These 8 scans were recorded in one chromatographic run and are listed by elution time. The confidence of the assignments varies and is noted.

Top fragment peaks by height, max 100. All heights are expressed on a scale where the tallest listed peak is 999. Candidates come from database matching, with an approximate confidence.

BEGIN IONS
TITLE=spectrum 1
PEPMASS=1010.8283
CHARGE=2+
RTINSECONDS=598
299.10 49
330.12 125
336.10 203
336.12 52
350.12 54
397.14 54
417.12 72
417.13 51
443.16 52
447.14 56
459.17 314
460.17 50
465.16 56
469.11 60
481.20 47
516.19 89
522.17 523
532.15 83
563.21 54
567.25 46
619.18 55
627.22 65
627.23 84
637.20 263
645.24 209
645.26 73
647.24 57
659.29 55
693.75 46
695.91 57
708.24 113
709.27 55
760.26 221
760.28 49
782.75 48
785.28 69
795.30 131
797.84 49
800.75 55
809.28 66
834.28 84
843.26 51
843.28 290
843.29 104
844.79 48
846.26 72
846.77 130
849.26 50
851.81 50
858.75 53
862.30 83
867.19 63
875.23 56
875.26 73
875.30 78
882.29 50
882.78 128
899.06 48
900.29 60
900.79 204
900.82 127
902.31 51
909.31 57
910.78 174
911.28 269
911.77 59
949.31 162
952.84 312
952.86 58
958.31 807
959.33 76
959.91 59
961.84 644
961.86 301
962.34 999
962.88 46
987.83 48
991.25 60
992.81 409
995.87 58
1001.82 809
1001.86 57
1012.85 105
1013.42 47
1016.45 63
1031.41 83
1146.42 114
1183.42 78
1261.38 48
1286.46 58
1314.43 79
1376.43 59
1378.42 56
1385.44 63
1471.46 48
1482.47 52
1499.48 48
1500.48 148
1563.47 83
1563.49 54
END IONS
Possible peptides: unidentified
Precursor neutral mass: 2019.642 Da

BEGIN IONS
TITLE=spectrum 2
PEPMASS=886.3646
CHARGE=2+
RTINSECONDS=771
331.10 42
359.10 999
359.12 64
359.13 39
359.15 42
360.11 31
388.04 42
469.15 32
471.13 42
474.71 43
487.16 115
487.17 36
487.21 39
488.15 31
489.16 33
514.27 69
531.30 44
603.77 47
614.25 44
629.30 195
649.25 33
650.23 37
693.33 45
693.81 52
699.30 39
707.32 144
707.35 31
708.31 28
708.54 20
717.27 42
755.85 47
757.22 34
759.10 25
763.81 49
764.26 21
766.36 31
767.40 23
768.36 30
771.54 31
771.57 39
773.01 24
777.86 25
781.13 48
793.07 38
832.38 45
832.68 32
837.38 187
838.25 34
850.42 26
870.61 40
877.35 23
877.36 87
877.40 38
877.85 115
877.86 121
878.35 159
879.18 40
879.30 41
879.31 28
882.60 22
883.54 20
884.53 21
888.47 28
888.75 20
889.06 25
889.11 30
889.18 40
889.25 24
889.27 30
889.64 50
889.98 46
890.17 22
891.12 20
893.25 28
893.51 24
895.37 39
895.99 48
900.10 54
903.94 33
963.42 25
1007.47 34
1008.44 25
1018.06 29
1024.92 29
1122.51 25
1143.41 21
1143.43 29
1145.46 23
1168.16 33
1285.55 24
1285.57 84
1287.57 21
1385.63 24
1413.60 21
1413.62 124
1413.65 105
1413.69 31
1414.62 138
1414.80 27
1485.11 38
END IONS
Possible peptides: no reliable match
Precursor neutral mass: 1770.715 Da

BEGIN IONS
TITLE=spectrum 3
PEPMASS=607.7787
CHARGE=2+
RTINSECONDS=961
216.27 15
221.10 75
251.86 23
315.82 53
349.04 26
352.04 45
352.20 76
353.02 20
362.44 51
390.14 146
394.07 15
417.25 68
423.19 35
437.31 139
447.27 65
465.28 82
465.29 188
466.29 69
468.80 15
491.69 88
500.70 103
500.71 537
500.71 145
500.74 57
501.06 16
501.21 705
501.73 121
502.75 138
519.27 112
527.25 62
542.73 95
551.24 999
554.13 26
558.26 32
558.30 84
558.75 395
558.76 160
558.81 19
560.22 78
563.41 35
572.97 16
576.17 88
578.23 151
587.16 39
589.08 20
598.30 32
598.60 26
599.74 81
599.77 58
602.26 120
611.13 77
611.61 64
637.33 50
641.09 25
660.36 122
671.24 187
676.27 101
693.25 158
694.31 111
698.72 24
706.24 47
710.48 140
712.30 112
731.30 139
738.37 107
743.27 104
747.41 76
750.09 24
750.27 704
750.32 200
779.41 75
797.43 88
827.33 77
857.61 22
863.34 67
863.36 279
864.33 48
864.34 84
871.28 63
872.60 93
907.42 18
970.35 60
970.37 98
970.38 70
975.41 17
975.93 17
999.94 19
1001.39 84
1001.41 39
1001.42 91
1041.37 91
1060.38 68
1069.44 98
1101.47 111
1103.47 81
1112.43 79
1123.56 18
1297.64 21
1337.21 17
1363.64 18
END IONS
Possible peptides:
1) ITHIGDTSY[Phospho]K | almost certain
Precursor neutral mass: 1213.543 Da
Order taken from the database: Y9-K10
Identified fragments: b3 (352.20), y2 (390.14), b4-H2O (447.27), b4 (465.28), y8^2+ (500.71), y9^2+ (551.24), y4-H2O (560.22), y4 (578.23), b6 (637.33), y5 (693.25), b7 (738.37), y6 (750.27), y7 (863.36), y9 (1101.47)

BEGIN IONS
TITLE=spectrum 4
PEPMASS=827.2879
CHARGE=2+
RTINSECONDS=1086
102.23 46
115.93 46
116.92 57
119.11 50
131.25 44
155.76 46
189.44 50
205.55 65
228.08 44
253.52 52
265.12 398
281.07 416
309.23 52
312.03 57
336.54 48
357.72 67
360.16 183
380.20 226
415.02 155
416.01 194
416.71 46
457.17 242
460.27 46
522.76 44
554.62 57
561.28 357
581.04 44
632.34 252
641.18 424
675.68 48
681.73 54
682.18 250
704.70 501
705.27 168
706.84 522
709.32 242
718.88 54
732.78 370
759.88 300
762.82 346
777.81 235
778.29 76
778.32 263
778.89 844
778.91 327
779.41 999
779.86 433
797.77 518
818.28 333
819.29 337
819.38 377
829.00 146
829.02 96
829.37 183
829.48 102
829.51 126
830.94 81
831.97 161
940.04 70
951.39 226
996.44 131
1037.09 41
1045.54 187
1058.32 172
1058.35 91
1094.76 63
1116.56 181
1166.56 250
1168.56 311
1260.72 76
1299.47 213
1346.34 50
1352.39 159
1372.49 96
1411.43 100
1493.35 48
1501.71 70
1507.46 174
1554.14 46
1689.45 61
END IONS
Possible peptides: unidentified
Precursor neutral mass: 1652.561 Da

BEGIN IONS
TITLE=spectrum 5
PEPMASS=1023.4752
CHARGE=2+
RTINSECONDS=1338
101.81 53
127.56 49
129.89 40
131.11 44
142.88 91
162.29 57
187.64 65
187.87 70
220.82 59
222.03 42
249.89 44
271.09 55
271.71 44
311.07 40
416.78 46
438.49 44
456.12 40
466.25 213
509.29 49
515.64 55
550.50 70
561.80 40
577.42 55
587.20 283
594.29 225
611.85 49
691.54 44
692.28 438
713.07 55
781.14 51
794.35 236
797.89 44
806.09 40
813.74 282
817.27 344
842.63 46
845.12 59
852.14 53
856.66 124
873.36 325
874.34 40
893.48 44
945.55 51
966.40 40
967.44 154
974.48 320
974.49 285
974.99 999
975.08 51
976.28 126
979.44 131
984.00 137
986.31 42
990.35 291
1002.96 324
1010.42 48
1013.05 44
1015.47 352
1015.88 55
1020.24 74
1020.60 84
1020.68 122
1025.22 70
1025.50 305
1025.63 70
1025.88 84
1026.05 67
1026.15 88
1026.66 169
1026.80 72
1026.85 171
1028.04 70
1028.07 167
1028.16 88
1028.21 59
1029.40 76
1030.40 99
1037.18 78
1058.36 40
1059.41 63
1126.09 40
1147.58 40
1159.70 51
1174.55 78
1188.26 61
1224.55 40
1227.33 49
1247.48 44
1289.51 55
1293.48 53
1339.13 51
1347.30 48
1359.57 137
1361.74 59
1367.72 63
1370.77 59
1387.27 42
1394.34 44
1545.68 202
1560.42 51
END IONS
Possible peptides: unassigned
Precursor neutral mass: 2044.936 Da

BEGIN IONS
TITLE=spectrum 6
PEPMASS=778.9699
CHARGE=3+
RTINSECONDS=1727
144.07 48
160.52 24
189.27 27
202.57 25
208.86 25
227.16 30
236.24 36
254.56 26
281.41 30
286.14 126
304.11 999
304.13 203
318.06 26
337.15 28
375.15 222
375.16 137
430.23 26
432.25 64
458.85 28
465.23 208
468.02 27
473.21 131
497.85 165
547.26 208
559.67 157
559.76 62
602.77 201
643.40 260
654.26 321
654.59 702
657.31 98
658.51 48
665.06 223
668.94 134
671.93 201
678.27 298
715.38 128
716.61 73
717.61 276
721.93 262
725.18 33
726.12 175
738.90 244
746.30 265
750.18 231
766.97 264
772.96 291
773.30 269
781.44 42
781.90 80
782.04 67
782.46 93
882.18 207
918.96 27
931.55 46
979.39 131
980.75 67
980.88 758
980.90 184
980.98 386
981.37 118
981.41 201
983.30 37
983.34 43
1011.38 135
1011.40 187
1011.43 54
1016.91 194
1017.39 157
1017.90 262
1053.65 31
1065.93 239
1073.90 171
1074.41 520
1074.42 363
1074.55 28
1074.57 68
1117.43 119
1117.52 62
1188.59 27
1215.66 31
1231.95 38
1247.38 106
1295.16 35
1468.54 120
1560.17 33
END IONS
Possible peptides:
1) TSDAPY[Phospho]DSADDWSEHISSSGK | highly likely
Precursor neutral mass: 2333.888 Da
Order taken from the database: P5-D11, W12-E14, H15-I16, S17-K21
Identified fragments: b3 (304.11), b4 (375.15), y5 (465.23), y7 (715.38), p-H3PO4^3+ (746.30), p-H2O^3+ (772.96), p-NH3^3+ (773.30), y17^2+ (980.88), y19^2+ (1073.90), y20^2+ (1117.43), y10 (1117.52)

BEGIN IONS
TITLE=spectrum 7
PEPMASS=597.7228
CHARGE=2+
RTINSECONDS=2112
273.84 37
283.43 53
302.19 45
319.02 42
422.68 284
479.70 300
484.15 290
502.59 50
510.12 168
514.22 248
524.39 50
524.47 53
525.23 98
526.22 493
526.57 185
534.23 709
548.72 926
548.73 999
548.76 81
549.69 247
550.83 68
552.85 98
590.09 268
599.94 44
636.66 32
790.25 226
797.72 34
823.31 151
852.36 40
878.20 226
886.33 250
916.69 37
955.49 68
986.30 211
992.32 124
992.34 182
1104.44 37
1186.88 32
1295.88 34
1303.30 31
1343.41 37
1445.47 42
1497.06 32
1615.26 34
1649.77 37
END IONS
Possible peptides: none found
Precursor neutral mass: 1193.431 Da

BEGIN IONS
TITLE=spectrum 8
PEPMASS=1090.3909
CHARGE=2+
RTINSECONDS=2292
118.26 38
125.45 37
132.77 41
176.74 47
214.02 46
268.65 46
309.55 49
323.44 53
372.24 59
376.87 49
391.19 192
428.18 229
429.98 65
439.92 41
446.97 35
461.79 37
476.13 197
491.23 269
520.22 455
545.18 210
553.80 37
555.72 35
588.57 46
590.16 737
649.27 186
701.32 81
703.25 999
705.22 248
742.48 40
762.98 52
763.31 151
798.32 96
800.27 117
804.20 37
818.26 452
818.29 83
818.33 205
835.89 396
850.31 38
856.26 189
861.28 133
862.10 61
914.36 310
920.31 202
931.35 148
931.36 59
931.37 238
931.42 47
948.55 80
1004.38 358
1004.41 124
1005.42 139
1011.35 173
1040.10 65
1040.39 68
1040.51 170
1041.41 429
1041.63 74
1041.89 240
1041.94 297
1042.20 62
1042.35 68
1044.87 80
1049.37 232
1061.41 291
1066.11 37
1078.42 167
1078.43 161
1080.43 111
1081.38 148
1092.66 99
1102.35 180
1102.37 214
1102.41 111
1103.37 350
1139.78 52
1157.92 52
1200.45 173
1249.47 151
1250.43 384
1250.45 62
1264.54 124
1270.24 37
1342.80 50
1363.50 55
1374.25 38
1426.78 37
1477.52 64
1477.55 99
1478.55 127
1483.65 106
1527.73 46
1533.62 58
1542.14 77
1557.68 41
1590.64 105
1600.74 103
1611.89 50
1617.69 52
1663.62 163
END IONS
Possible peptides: no confident match
Precursor neutral mass: 2178.767 Da

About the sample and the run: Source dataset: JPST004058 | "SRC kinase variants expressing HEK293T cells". Taxon: Homo sapiens. Conditions of this sample: strain: HEK293T; material: cell lysate; extract: TiO2 phosphopeptide enrichment. enzyme=trypsin.